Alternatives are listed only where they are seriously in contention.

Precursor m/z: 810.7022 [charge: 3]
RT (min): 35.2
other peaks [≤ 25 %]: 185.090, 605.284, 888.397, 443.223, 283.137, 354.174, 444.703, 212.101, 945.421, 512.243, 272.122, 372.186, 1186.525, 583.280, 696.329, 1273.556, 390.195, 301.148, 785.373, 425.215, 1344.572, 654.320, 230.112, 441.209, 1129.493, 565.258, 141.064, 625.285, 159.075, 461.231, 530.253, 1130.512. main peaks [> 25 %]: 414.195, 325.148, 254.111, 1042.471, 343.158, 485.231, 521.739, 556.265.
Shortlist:
1. [Carbamyl]-AASAAAASAAAASAASGSPGPGEGSAGGEK	fairly confident, 90%
Modified residues: carbamylation on the N-terminus | Formula: C96H156N32O42 | Monoisotopic mass: 2429.1055 Da | Matched intensity: 34% | Cleavages seen: 9 of 29 | Protein: Transcription intermediary factor 1-beta (TRIM28, Q13263) | Position in protein: 2-31
Assigned peaks: 1042.47 y12; 521.74 y12++; 605.28 y7; 888.40 y10; 443.22 y5-H2O; 444.70 y10++; 212.10 GPG internal; 945.42 y11; 372.19 y4-H2O; 1186.53 y14; 1273.56 y15; 390.20 y4; 301.15 ASAA internal; 230.11 ASA internal; 1129.49 y13; 565.26 y13++; 461.23 y5; 530.25 y6-H2O

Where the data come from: The specimen is from Homo sapiens. The peptides result from digestion with trypsin. The peptide ions were fragmented by HCD.